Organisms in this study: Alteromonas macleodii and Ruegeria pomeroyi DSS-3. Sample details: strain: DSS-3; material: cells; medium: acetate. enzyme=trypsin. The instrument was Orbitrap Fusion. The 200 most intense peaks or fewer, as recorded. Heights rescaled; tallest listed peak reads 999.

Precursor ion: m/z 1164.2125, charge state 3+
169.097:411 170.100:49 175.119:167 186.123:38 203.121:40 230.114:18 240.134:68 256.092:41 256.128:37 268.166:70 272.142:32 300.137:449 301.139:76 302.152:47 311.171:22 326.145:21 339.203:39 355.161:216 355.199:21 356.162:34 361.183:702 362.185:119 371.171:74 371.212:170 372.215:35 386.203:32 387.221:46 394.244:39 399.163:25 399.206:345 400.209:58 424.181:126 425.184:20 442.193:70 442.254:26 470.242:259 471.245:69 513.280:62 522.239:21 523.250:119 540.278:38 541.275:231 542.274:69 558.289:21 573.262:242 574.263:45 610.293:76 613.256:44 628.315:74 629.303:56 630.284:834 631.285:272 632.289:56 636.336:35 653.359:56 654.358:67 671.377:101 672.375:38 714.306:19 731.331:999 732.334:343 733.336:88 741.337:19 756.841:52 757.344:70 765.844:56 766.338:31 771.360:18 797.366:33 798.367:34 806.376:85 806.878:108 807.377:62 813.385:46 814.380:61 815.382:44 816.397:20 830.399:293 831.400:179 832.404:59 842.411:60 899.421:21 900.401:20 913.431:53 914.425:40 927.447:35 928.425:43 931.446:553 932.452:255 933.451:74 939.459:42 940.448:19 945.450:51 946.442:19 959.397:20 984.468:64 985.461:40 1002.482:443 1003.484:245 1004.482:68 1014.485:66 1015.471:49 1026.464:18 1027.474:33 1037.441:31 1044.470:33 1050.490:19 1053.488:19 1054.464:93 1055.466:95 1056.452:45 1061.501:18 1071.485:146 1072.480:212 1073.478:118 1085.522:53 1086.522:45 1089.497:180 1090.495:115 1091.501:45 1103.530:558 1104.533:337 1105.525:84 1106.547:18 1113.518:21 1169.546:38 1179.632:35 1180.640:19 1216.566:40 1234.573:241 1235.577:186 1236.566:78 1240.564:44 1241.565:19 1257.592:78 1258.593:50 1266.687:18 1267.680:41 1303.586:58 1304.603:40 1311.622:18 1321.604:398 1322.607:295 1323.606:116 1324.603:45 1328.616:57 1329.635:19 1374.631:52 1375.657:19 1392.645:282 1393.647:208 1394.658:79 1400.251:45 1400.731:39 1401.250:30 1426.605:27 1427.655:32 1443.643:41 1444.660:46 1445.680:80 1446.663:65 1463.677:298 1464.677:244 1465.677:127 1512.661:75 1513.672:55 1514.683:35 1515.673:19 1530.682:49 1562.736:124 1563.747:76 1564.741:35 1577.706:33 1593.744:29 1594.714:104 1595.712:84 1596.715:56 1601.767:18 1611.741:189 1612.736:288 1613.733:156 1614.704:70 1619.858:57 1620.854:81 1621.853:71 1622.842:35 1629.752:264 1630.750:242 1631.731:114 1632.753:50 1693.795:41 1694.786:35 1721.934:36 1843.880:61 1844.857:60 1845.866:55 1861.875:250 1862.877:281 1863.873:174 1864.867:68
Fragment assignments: y1 (175.119), y3 (361.183), y5 (573.262), y6 (630.284), y7 (731.331), y8 (830.399), y9 (931.446), y11 (1103.530), y12 (1234.573), y13 (1321.604), y14 (1392.645), y15 (1463.677), y16 (1562.736), y17 (1693.795), y19 (1861.875), b4 (387.221), b6 (558.289), b7 (671.377), b9 (945.450), b11 (1089.497), b13 (1257.592), b14 (1328.616), b15 (1443.643), b16 (1530.682), b17 (1629.752), y6-NH3 (613.256), y7-NH3 (714.306), y9-H2O (913.431), y11-H2O (1085.522), y12-H2O (1216.566), y13-H2O (1303.586), y14-H2O (1374.631), y15-H2O (1445.680), y15-NH3 (1446.663), y19-H2O (1843.880), y19-NH3 (1844.857), y33-NH3^2 (1594.714), b3-H2O (268.166), b6-H2O (540.278), b7-H2O (653.359), b8-H2O (813.385), b8-NH3 (814.380), b9-NH3 (928.425), b11-H2O (1071.485), b11-NH3 (1072.480), b13-NH3 (1240.564), b16-H2O (1512.661), b17-H2O (1611.741), b17-NH3 (1612.736), a11 (1061.501), a17 (1601.767), internal PA (169.097), internal AAS (230.114), internal PAA (240.134), internal SPA (256.128), internal PAM (300.137), internal AMV (302.152), internal PAAD (355.161), internal SVPA (355.199), internal LTGN (386.203), internal VPAM (399.206), internal PAADS (442.193), internal PAMVA (470.242), internal PAMVAA (541.275), internal PA+i (170.100), internal PAM+i (301.139), internal PAAD+i (356.162), y3+i (362.185), internal VPAM+i (400.209), internal PAMVA+i (471.245), internal PAMVAA+i (542.274), y5+i (574.263), y6+i (631.285), y6+2i (632.289), b7+i (672.375), y7+i (732.334), y7+2i (733.336), b8-NH3+i (815.382), y8+i (831.400), y8+2i (832.404), y9+i (932.452), y9+2i (933.451), b11-NH3+i (1073.478), y11-H2O+i (1086.522), b11+i (1090.495), b11+2i (1091.501), y11+i (1104.533), y12+i (1235.577), b13-NH3+i (1241.565), b13+i (1258.593), y13+i (1322.607), y13+2i (1323.606), y13+3i (1324.603), y14+i (1393.647), y14+2i (1394.658), y15+i (1464.677), y15+2i (1465.677), b16-H2O+i (1513.672), b16-H2O+2i (1514.683), y16+i (1563.747), y16+2i (1564.741), b17-NH3+i (1613.733), b17+i (1630.750), y17+i (1694.786), y19-NH3+i (1845.866), y19+i (1862.877), y19+2i (1863.873), y19+3i (1864.867)
Proposed sequence: ATLTGNLC[Carbamidomethyl]NGSPAADSVPAMVAASMTATVTGPDGER (confident)
Modifications: carbamidomethylation on C8 | Calculated mass: 3489.6174 Da | Precursor error: -0.5 ppm | Intensity explained: 77% | Bond coverage: 24 of 35 | Protein match: Xanthine dehydrogenase family protein, medium subunit (SPOA0412, Q5LKG9) | Measured neutral mass: 3489.616 Da